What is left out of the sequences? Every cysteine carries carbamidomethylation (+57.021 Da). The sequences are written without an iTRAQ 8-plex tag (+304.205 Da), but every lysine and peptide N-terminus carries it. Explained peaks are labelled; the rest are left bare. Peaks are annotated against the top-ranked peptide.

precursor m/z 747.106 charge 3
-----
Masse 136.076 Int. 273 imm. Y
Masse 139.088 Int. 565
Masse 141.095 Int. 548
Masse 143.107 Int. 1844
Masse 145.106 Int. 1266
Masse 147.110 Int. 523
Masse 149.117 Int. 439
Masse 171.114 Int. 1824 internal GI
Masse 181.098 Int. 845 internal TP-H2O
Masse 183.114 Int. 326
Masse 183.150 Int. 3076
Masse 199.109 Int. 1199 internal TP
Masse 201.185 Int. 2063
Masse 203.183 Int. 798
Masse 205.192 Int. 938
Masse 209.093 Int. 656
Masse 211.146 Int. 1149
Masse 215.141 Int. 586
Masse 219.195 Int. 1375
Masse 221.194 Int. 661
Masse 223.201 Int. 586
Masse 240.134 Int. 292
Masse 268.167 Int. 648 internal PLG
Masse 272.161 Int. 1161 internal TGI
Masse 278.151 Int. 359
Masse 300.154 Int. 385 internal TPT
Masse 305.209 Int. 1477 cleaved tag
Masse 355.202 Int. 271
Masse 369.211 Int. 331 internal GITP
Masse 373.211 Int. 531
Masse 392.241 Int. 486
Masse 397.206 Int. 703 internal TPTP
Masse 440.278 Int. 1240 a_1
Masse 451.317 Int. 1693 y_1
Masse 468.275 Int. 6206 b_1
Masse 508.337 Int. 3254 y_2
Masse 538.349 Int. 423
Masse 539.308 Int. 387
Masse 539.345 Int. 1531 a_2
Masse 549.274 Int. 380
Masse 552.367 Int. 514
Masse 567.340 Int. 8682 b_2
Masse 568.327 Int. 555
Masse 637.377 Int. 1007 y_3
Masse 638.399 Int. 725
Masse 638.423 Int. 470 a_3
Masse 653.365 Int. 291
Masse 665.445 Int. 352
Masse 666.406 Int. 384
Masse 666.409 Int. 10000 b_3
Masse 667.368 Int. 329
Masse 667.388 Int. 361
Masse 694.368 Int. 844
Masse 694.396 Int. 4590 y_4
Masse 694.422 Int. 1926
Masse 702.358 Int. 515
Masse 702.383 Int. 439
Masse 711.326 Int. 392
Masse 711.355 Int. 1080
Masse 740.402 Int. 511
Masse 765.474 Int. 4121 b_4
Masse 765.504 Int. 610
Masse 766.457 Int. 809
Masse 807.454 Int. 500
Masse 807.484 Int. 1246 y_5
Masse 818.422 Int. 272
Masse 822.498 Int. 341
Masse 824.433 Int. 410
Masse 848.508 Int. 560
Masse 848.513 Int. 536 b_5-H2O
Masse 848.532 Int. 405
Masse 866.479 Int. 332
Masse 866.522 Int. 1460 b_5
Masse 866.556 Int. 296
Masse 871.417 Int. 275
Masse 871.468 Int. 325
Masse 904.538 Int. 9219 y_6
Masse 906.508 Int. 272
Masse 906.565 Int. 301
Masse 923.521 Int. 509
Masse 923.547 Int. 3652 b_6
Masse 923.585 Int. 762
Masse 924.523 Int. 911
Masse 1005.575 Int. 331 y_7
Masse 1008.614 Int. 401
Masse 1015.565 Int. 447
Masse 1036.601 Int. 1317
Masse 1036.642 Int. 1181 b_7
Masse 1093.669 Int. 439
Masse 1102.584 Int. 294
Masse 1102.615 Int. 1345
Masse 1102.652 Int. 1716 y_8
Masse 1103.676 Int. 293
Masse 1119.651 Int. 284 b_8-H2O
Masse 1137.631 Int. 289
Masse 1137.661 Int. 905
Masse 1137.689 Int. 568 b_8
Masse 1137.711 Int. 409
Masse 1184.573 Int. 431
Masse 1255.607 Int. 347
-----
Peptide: YVVVTGITPTPLGEGK (confidence 99%)
Mods: only the fixed ones
Monoisotopic mass: 2238.3085 Da
Matched intensity: 62%
Cleavages seen: 15 of 15
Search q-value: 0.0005
Species: Felis catus
Order taken from the database: none

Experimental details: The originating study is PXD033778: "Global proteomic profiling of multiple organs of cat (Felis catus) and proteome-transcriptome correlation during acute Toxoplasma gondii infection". The sample derives from Felis catus. The sample: time: 7 days post-infection. Digestion was done with trypsin. The data come from TripleTOF 5600.